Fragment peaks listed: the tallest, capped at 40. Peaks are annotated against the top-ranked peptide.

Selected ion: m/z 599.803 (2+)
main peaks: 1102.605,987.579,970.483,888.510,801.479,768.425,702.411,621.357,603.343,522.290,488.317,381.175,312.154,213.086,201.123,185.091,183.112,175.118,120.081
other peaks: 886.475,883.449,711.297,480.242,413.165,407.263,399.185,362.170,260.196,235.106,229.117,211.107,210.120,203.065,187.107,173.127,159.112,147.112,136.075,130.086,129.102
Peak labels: 147.112 [y1+]; 260.196 [y2+]; 407.263 [y3+]; 522.290 [y4+]; 621.357 [y5+]; 768.425 [y6+]; 883.449 [y7+]; 970.483 [y8+]; 229.117 [b2+]; 129.102 [y1-H2O+]; 130.086 [y1-NH3+]; 603.343 [y5-H2O+]; 211.107 [b2-H2O+]; 413.165 [b4-H2O+]; 201.123 [a2+]; 362.170 [DFV internal]; 120.081 [immonium F]
Best candidate: EVSDFVDFIK
Estimated confidence: 99%
Matched intensity: 34%
Backbone bonds with an ion: 8 of 9
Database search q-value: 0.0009
Measured neutral mass: 1197.591 Da
Order not shown by the fragments: E1-V2

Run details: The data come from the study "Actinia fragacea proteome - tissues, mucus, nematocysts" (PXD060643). Origin (species): Actinia fragacea. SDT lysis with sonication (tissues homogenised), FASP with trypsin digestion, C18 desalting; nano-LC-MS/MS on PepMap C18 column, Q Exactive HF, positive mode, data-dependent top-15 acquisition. Sample conditions: extract: SDT buffer protein extract, trypsin digest. Enzyme used for proteolysis: trypsin. Data were collected on Q Exactive HF.